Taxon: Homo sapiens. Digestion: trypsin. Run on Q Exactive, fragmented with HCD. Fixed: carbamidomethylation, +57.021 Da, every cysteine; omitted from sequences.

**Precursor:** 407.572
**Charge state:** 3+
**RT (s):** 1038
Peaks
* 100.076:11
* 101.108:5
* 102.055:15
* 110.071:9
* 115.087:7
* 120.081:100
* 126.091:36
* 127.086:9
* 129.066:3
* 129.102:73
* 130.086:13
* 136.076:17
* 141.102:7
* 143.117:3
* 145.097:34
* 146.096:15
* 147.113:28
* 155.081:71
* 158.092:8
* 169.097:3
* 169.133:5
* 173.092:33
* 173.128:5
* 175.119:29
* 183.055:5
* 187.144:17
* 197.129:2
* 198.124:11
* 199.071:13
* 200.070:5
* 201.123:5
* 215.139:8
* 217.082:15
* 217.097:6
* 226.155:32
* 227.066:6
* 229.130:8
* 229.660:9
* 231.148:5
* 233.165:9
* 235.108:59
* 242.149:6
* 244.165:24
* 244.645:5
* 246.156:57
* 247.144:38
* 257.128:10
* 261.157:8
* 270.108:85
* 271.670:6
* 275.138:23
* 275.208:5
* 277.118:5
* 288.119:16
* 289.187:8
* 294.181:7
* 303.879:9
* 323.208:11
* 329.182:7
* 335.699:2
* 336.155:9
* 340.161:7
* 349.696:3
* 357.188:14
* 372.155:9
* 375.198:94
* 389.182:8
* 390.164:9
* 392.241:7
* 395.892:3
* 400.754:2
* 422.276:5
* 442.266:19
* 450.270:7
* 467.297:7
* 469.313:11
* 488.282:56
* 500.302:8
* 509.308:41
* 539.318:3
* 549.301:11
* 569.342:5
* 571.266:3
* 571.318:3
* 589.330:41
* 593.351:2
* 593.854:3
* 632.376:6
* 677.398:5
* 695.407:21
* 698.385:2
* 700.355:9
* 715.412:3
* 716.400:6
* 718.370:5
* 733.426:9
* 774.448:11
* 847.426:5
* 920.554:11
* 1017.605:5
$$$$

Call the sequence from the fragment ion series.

The precursor appears at m/z 407.572 with charge 3+; its neutral mass is 1219.694 Da.

Beginning at water plus a proton (19.018), read the y ions from the C-terminus:
y1 175.119: +156.101 = R
y2 246.156: +71.037 = A
y3 375.198: +129.042 = E
y4 488.282: +113.084 = L/I
y5 589.330: +101.048 = T
y6 718.370: +129.040 = E
From the final y ion to the whole peptide (MH+): 502.33 = a stretch that the mass alone does not identify

Here is the b series, read from the N-terminus and starting from a proton (1.007):
b? 632.376: +631.369 = a stretch that the mass alone does not identify
b? 733.426: +101.050 = T

Partial sequence: [502.33 Da]ETLEAR. Any L could be I.

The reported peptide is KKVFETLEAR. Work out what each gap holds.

502.33 = KKVF (calculated 502.327)
The peptide's calculated mass is 1219.692 Da.

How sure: 99%
Assigned peaks:
immonium F	120.081
y_3	375.198
b_2++	129.102
y_2	246.156
y_4	488.282
y_5	589.330
y_1	175.119
immonium E	102.055
y_3-H2O	357.188
b_6	733.426
y_6-H2O	700.355
y_2-NH3	229.130
y_1-NH3	158.092
b_5	632.376
b_6-NH3	716.400
y_6	718.370
y_4++	244.645
y_7-H2O	847.426
a_1	101.108
y_5-H2O	571.318
b_6-H2O	715.412